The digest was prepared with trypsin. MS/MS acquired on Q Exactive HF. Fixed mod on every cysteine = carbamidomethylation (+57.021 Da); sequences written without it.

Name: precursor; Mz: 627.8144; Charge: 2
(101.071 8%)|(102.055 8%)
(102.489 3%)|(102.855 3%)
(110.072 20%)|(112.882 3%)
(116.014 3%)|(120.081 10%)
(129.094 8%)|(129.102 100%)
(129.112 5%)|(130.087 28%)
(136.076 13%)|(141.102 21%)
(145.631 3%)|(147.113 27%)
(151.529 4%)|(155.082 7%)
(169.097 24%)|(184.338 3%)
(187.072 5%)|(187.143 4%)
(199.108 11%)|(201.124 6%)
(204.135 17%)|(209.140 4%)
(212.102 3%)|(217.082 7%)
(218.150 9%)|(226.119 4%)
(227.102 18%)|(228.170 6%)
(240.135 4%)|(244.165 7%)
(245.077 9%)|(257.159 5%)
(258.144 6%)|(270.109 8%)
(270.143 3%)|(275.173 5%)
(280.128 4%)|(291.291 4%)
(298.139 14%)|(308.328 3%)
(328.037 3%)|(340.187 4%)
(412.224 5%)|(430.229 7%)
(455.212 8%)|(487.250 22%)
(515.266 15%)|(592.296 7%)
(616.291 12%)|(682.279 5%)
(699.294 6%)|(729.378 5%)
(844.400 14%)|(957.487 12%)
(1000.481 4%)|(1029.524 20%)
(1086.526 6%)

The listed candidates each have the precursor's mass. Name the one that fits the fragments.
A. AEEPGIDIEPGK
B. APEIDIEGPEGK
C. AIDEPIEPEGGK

B, namely APEIDIEGPEGK.

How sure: 99%
Peak assignments:
147.113 → y1
204.135 → y2
430.229 → y4
487.250 → y5
616.291 → y6
729.378 → y7
844.400 → y8
957.487 → y9
1086.526 → y10
592.296 → y11^2+
169.097 → b2
298.139 → b3
129.102 → y1-H2O
130.087 → y1-NH3
412.224 → y4-H2O
280.128 → b3-H2O
141.102 → a2
270.143 → a3
340.187 → internal PEI
455.212 → internal PEID
102.055 → immonium E